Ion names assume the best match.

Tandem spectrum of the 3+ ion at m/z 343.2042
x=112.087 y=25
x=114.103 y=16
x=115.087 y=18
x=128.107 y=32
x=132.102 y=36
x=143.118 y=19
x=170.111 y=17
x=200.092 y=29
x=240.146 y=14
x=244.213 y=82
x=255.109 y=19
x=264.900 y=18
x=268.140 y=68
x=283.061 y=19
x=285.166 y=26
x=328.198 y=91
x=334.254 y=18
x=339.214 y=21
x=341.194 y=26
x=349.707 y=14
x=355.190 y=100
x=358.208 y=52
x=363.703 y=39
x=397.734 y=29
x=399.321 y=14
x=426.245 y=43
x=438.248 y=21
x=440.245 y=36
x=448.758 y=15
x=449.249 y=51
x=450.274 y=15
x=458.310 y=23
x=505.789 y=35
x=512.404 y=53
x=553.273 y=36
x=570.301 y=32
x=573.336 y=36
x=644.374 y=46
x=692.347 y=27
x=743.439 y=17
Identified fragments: [(355.19, "b(6)-NH3^2"), (268.14, "b(2)-NH3"), (644.37, "y(6)"), (363.70, "b(6)^2"), (440.25, "b(8)-NH3^2"), (573.34, "y(5)"), (132.10, "y(1)"), (553.27, "b(5)-NH3"), (570.30, "b(5)"), (285.17, "b(2)"), (112.09, "imm R-NH3"), (458.31, "y(4)"), (438.25, "b(4)-NH3"), (743.44, "y(7)"), (450.27, "y(8)^2"), (448.76, "b(8)^2")]
Putative IDs:
  QRVADRLGL	99%
Monoisotopic mass: 1026.5934 Da | Mass error: -2.6 ppm | Matched intensity: 43% | Species: Homo sapiens | Precursor neutral mass: 1026.591 Da | Order not shown by the fragments: L7-G8

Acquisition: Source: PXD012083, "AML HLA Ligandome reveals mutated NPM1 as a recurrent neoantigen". This sample is of Homo sapiens origin. The sample: material: peripheral blood mononuclear cells; clinical group: acute myeloid leukemia; extract: HLA-bound peptides (immunoprecipitation). Digestion protocol: none (no protease). The peptide ions were fragmented by HCD.